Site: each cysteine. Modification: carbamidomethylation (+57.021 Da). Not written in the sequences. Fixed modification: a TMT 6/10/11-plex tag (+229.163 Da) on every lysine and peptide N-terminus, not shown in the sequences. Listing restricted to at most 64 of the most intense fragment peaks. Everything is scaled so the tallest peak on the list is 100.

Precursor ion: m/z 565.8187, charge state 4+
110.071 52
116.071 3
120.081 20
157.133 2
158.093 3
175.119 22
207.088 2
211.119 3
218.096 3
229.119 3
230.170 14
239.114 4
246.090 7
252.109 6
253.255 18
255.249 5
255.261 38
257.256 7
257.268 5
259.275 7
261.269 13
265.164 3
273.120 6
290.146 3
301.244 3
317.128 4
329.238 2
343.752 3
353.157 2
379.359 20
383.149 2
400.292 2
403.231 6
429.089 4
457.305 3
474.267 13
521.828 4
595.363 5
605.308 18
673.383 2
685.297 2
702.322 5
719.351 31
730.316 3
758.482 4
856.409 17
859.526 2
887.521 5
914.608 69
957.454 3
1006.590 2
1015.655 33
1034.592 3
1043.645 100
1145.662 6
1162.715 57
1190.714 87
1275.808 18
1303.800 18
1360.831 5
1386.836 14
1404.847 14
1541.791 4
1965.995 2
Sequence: VKLDEFITHNMALDR (confidence 0.99)
Mods: only the fixed ones
Elemental formula: C95[13C]8H168N24[15N]2O28S
Matched intensity: 79%
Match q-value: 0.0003
Measured neutral mass: 2259.246 Da
Order not fixed by the main ion series: none
Peak identities: y1 at 175.119; y2 at 290.146; y3 at 403.231; y4 at 474.267; y5 at 605.308; y6 at 719.351; y7 at 856.409; y8 at 957.454; b1 at 329.238; b2(2+) at 343.752; b3(2+) at 400.292; b4 at 914.608; b5 at 1043.645; b6 at 1190.714; b7 at 1303.800; b8 at 1404.847; y1-NH3 at 158.093; y2-NH3 at 273.120; y6-NH3 at 702.322; b8-H2O at 1386.836; a1 at 301.244; a5 at 1015.655; a6 at 1162.715; a7 at 1275.808; int TH-CO at 211.119; int NM-CO at 218.096; int LD at 229.119; int TH at 239.114; int NM at 246.090; int HN at 252.109; int NMA at 317.128; int THN at 353.157; int HNM at 383.149; imm(H) at 110.071; imm(F) at 120.081; whole tag at 230.170

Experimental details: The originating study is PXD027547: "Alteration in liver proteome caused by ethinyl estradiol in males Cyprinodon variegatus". Organism(s): Cyprinodon variegatus. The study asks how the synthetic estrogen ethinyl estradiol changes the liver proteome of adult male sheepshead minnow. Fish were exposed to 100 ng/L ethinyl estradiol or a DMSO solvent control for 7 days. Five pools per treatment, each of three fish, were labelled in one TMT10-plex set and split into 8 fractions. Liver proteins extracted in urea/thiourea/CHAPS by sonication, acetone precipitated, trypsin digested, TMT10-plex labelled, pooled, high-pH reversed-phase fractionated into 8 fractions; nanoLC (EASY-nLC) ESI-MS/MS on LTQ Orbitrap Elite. Sample conditions: run type: fraction series; material: liver; sex: male; TMT mix: 5 ethinyl estradiol 100 ng/L pools and 5 solvent control (DMSO) pools; time: 7 days exposure. The protease here was trypsin. The instrument in this experiment was LTQ Orbitrap Elite.